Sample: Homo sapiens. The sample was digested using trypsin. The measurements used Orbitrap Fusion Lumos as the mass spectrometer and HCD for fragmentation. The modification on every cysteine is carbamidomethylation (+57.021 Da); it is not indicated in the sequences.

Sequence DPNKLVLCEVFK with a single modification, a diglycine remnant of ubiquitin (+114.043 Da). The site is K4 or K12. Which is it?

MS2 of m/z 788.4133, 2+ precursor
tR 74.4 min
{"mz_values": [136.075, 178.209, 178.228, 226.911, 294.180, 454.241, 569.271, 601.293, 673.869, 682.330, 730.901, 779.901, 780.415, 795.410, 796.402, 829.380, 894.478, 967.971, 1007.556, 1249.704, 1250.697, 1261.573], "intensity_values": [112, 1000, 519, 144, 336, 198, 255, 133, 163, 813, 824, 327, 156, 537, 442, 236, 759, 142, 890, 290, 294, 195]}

ion(s): y5 at 682.330, y7 at 894.478 and y8 at 1007.556 | fits: K4 | does not fit: K12. The modification sits at K4, so the peptide is DPNK[+114.0429]LVLCEVFK.

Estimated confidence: very strong
Annotated peaks: 294.180 is y2, 454.241 is internal PNK[+114.0429], 569.271 is b4, 673.869 is y10-17^2+, 682.330 is y5, 730.901 is y11^2+, 779.901 is p-17^2+, 795.410 is y6, 894.478 is y7, 1007.556 is y8, 1249.704 is y9, 1250.697 is y9 iso1